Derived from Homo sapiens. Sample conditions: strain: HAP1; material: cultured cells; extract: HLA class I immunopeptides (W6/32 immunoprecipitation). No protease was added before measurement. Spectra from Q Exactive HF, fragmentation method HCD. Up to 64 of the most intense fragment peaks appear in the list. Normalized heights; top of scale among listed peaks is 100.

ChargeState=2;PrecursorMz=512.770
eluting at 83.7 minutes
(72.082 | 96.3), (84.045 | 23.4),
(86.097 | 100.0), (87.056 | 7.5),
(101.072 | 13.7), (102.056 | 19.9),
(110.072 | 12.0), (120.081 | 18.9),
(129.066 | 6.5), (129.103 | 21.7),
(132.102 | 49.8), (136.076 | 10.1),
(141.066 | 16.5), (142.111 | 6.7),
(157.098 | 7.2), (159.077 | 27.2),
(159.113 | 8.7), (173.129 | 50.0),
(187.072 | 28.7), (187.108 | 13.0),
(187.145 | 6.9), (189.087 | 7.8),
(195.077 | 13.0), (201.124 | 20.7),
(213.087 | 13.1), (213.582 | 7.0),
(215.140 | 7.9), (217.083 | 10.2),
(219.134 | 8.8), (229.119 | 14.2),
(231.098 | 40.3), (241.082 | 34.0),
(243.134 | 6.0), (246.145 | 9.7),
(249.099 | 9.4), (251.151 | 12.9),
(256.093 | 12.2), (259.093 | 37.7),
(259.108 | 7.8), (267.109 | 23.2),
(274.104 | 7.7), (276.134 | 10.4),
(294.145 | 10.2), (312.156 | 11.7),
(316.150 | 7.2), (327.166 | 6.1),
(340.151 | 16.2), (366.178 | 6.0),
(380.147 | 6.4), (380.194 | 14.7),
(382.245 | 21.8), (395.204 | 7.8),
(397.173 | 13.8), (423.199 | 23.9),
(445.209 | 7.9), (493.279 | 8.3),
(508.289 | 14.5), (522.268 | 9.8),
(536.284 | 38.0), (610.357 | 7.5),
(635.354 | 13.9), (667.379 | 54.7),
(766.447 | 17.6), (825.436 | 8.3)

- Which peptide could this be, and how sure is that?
  EEVGVEHLL, 99%

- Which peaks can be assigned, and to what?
  imm V	72.082
imm E-H2O	84.045
imm L/I	86.097
a1	102.056
imm H	110.072
int. VG-CO	129.103
y1	132.102
int. VG	157.098
int. EV-CO	201.124
int. EV	229.119
a2	231.098
b2-H2O	241.082
int. EH-H2O	249.099
int. HL	251.151
b2	259.093
int. EH	267.109
b3-H2O	340.151
int. VEH	366.178
int. EHL	380.194
y3	382.245
b4-H2O	397.173
int. GVEH	423.199
y4-H2O	493.279
y5	610.357
y6	667.379
y7	766.447

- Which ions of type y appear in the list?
  y1, y3, y5, y6 and y7.

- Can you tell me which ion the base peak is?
  m/z 86.097 is identified as imm L/I, representing the immonium ion of leucine or isoleucine.

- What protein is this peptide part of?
  26S proteasome non-ATPase regulatory subunit 7 (PSMD7, P51665), residues 168 to 176.